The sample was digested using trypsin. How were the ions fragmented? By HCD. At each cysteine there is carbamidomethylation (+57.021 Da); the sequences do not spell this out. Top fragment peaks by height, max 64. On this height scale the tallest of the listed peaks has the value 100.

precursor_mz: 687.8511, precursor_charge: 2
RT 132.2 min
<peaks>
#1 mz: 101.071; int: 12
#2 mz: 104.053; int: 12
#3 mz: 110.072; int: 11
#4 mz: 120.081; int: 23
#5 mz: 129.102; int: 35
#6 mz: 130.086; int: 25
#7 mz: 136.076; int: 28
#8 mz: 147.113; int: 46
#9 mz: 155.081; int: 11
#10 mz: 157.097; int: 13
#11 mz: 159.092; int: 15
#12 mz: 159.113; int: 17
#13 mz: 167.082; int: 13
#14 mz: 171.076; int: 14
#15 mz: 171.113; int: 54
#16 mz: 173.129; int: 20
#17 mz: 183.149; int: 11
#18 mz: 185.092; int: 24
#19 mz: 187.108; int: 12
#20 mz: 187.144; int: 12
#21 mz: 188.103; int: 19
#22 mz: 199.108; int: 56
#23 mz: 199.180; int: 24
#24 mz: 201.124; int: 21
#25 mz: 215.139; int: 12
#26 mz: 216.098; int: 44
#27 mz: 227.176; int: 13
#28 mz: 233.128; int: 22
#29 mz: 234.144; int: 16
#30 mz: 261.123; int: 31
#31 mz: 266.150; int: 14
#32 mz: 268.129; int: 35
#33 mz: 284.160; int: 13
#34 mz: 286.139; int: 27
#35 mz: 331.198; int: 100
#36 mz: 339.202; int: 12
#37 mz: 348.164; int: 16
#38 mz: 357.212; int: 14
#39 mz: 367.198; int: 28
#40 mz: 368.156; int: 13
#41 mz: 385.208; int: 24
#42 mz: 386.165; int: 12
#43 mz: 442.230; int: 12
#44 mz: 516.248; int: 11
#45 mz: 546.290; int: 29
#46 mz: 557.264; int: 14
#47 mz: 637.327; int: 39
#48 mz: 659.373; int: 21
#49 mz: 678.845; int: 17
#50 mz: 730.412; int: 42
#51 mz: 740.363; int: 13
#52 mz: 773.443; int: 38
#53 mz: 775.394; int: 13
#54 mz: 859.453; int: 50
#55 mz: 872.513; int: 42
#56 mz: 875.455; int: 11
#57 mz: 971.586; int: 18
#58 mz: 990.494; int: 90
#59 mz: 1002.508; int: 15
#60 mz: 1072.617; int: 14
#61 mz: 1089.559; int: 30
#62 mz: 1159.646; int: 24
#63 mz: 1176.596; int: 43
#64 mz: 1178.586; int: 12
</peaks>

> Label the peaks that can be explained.
101.071 is immonium Q, 104.053 is immonium M, 129.102 is y1-H2O, 130.086 is y1-NH3, 147.113 is y1, 157.097 is int PS-CO, 159.113 is int SV-CO, 167.082 is int PS-H2O, 171.113 is a2, 173.129 is int LS-CO, 185.092 is int PS, 187.108 is int SV, 188.103 is int SQ-CO, 199.108 is b2, 201.124 is int LS, 216.098 is int SQ, 234.144 is y2, 266.150 is int PSV-H2O, 268.129 is b3-H2O, 284.160 is int PSV, 286.139 is b3, 331.198 is y3, 357.212 is a4, 367.198 is b4-H2O, 385.208 is b4, 442.230 is y4-NH3, 516.248 is b5, 546.290 is y5, 637.327 is y12^2, 659.373 is y6, 678.845 is precursor-H2O^2, 730.412 is y7, 859.453 is y8, 990.494 is y9, 1089.559 is y10, 1176.596 is y11

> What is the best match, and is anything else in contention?
TPSVMEALSQPSK - almost certain, 99%